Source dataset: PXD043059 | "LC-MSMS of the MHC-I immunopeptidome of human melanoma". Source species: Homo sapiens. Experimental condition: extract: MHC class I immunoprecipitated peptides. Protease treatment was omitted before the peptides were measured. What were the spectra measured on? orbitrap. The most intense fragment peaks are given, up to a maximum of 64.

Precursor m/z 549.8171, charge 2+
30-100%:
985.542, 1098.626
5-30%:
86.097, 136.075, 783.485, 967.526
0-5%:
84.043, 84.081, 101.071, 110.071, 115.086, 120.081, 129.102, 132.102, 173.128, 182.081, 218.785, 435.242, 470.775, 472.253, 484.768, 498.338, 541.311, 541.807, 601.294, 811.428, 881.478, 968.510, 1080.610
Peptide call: LSDREPLRL
Confidence: 99%
Not ruled out: n/a
PTMs: none
Molecular formula: C47H83N15O15
Theoretical neutral mass: 1097.6193 Da
Share of listed intensity explained: 86%
Backbone bonds with an ion: 6 of 8
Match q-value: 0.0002
From protein: Tyrosine-protein kinase JAK1 (JAK1, P23458)
Residues: 42-50
Protein's organism: Homo sapiens
Observed mass: 1097.620 Da
Residues the ladder does not order: S2-D3, P6-L7
Interpreted peaks: E-H2O immonium at 84.043 | L/I immonium at 86.097 | y1+ at 132.102 | a2+ at 173.128 | b4+ at 472.253 | y8-NH3++ at 484.768 | y4+ at 498.338 | p-NH3++ at 541.311 | b5+ at 601.294 | y6+ at 783.485 | b7+ at 811.428 | y7-NH3+ at 881.478 | b8+ at 967.526 | y8-NH3+ at 968.510 | y8+ at 985.542 | p+ at 1098.626